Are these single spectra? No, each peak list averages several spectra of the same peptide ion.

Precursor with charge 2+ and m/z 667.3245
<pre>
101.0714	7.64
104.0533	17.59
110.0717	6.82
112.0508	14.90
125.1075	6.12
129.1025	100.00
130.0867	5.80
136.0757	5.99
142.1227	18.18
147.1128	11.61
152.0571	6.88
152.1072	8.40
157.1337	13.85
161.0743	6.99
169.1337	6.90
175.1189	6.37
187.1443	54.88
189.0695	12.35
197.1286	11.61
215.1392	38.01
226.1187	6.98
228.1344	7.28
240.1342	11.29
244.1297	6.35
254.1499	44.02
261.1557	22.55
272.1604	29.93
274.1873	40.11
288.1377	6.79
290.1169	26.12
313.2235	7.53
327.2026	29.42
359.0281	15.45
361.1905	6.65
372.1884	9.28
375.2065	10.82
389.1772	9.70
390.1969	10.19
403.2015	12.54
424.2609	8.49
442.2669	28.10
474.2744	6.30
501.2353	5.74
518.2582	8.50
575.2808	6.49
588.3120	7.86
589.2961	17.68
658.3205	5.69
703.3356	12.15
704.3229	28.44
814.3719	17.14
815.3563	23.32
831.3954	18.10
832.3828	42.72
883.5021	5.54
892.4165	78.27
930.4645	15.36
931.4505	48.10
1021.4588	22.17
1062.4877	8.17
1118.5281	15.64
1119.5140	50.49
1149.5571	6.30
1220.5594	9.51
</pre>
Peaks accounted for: y1 (147.1128), y2 (261.1557), y3 (390.1969), y4 (518.2582), y5 (589.2961), y6 (704.3229), y7 (832.3828), y8 (931.4505), y9 (1062.4877), y10 (1119.5140), y11 (1220.5594), b2 (215.1392), b3 (272.1604), b4 (403.2015), y1-H2O (129.1025), y1-NH3 (130.0867), y2-NH3 (244.1297), y3-H2O (372.1884), y4-NH3 (501.2353), y7-H2O (814.3719), y7-NH3 (815.3563), b2-H2O (197.1286), b3-H2O (254.1499), a2 (187.1443), a4 (375.2065), p-H2O++ (658.3205), internal GM-CO (161.0743), internal GM (189.0695), internal VQ (228.1344), internal GMV (288.1377), internal TGM (290.1169), immonium Q (101.0714), immonium M (104.0533)
Call: LTGMVQDAQQ(deam)NK
Estimated confidence: 95%
Mods: deamidation on Q10
Calculated mass: 1332.6344 Da
Explained intensity: 61%
Bonds covered: 11 of 11
Source protein: Glycerophosphodiester phosphodiesterase, periplasmic (glpQ, P09394)
Protein positions: 296-307
Order not shown by the fragments: none

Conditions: Sample origin: Escherichia coli. MS/MS fragmentation: HCD.